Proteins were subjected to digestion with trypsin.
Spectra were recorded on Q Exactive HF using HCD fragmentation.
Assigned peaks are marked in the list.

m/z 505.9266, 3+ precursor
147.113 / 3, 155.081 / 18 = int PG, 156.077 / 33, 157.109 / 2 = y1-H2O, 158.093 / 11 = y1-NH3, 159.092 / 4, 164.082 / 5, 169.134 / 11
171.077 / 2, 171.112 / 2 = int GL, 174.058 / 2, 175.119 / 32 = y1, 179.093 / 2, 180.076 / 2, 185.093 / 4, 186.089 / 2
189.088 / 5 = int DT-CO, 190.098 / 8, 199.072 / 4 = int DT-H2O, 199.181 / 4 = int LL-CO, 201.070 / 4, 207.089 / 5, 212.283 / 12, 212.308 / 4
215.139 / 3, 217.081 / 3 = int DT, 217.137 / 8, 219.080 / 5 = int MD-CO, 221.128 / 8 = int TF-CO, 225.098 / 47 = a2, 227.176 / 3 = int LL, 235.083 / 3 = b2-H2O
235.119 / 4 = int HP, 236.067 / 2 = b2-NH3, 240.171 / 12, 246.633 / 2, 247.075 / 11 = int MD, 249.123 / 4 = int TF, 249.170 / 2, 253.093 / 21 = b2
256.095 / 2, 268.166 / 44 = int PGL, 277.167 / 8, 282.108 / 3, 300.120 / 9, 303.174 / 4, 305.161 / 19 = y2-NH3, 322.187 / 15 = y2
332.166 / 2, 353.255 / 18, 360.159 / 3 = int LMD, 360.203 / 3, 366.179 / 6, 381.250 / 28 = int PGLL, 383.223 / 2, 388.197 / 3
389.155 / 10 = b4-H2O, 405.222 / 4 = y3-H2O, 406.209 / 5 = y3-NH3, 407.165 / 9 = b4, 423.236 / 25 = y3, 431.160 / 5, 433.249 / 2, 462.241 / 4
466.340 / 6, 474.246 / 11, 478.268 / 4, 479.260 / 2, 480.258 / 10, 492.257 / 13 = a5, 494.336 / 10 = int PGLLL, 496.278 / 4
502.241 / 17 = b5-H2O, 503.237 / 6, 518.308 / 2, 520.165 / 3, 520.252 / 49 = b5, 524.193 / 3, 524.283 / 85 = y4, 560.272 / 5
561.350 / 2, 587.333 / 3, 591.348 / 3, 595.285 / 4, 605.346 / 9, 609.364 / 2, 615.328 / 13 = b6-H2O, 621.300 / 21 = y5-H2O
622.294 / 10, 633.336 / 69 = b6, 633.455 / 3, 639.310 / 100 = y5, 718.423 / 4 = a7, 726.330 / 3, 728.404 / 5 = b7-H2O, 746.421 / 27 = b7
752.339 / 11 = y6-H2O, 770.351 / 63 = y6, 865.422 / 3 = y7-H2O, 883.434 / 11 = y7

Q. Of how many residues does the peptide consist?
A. 13 residues long.

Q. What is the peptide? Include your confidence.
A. N(deam)HPGLLLMDTTFR (99%)

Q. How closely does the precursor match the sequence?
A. A theoretical m/z of 505.9257 puts the error at +1.9 ppm.

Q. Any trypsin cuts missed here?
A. Count: 0.